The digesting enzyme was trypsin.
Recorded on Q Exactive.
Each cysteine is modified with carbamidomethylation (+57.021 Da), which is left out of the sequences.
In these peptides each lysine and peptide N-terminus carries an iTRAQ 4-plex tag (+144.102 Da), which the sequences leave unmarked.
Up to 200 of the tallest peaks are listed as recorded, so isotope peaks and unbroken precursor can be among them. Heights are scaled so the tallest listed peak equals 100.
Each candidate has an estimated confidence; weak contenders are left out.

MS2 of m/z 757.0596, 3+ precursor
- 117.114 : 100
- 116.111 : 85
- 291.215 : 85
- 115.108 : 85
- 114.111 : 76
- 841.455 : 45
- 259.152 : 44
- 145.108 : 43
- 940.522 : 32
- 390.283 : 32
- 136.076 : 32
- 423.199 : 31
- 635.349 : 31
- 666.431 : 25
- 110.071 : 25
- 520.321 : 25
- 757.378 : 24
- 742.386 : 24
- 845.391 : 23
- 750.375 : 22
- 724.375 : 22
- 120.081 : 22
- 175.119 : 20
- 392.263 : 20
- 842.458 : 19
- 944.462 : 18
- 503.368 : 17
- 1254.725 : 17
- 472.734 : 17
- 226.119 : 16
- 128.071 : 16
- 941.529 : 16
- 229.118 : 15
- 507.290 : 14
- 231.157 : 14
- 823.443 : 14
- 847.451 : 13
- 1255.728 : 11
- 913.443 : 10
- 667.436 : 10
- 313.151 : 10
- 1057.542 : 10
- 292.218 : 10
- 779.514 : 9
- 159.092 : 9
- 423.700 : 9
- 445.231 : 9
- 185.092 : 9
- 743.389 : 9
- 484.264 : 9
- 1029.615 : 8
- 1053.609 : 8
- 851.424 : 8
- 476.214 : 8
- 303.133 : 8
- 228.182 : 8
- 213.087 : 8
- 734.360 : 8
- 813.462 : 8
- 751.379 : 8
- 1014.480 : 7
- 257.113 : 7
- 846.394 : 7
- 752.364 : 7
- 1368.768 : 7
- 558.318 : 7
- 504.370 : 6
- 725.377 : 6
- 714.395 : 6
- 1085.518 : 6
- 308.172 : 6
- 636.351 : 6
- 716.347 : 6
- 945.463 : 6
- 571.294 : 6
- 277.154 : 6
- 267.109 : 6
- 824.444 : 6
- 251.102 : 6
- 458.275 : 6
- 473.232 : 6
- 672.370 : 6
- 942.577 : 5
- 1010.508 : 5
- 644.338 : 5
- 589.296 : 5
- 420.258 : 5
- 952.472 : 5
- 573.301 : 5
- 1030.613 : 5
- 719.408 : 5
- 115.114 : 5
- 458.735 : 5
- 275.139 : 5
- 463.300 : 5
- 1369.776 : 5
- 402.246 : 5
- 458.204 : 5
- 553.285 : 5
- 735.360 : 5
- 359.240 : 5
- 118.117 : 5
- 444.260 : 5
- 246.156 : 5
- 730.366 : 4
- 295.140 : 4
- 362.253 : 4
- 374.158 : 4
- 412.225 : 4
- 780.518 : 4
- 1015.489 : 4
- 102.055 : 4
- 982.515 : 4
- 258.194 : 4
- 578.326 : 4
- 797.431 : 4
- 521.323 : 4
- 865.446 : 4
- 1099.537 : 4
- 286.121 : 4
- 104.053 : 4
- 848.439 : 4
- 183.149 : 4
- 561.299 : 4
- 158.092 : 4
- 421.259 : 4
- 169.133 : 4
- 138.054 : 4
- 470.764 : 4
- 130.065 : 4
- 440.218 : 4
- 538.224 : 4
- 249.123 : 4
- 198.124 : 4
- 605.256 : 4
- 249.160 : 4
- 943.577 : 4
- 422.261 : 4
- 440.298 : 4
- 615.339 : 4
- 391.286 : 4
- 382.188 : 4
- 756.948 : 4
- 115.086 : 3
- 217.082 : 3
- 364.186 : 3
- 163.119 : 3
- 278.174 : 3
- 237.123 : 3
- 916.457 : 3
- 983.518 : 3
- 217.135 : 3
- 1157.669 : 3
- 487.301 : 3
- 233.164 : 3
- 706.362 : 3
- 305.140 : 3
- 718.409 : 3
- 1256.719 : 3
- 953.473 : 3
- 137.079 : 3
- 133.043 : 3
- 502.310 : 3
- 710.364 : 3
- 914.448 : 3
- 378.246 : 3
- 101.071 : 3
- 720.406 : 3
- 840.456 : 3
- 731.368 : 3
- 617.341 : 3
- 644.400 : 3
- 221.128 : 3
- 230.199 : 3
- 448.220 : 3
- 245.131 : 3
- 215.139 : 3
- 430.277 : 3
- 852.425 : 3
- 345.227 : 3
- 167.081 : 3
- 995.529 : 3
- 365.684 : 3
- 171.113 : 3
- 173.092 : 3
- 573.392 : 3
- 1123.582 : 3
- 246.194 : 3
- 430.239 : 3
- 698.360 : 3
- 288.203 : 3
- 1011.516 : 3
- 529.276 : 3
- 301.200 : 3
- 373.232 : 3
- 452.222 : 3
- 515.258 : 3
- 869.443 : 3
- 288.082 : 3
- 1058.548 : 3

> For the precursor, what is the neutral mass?
2268.157 Da; that is (m/z − 1.00728) times 3.

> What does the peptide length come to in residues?
Residue count: 18.

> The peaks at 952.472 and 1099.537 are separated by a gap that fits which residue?
The interval measures 147.065 and matches phenylalanine (F), residue mass 147.068.

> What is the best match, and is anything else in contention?
YHLGN[Deamidated]DVILFTTDGASEK (firm, 98%)

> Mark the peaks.
102.055 → E immonium
110.071 → H immonium
114.111 → reporter
115.108 → reporter
115.114 → reporter
116.111 → reporter
117.114 → reporter
118.117 → reporter+i
120.081 → F immonium
136.076 → Y immonium
137.079 → Y immonium+i
145.108 → tag ion
288.082 → int. GN[Deamidated]D
291.215 → y1
292.218 → y1+i
308.172 → b1
365.684 → b5^2
402.246 → y2-H2O
420.258 → y2
423.199 → b6^2
423.700 → b6^2+i
445.231 → b2
472.734 → b7^2
473.232 → b7^2+i
507.290 → y3
529.276 → b8^2
558.318 → b3
561.299 → y4-NH3
578.326 → y4
615.339 → b4
617.341 → y5-H2O
635.349 → y5
636.351 → y5+i
730.366 → b5
731.368 → b5+i
750.375 → y6
751.379 → y6+i
845.391 → b6
846.394 → b6+i
851.424 → y7
852.425 → y7+i
916.457 → b16-H2O^2
944.462 → b7
945.463 → b7+i
952.472 → y8
953.473 → y8+i
1057.542 → b8
1058.548 → b8+i
1099.537 → y9